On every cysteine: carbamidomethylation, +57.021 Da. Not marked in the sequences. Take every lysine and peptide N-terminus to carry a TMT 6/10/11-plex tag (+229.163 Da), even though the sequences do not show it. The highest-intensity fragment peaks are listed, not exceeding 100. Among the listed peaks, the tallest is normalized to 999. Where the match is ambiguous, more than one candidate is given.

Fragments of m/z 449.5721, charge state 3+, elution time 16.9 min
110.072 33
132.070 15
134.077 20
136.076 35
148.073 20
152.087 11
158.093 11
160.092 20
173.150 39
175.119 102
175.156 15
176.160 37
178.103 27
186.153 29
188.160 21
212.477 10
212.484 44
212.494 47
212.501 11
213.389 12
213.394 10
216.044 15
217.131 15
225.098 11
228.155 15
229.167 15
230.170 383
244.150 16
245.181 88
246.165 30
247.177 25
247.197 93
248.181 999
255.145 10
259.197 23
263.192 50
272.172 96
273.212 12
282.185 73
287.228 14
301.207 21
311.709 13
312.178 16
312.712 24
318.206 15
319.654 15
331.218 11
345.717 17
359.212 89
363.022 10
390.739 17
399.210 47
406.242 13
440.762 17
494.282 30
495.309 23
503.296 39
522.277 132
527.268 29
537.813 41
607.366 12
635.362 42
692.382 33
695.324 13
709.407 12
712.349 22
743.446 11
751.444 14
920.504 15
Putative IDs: {"EYLGQQSHR": "high, 99%"}
Calculated mass: 1345.6942 Da | Precursor error: +0.2 ppm | Residues whose order the peaks leave open: none
Annotated peaks: 230.17 (intact tag), 522.28 (b2), 175.12 (y1), 359.21 (b1), 399.21 (y3), 635.36 (b3), 136.08 (immonium Y), 110.07 (immonium H), 692.38 (b4), 494.28 (a2), 527.27 (y4), 712.35 (y6), 312.18 (y2), 319.65 (y5-NH3²⁺), 695.32 (y6-NH3), 607.37 (a3), 158.09 (y1-NH3), 331.22 (a1)

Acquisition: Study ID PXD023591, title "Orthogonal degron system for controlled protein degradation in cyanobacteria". The biological material was derived from Synechococcus elongatus PCC 7942 = FACHB-805. Sample details: strain: PCC 7942; method: TMT labelling, nanoLC-MS/MS Q Exactive HF-X, HCD DDA; mixed conditions: uninduced, 2 h induced, 4 h induced degron system (3 replicates each). Proteins were digested with trypsin.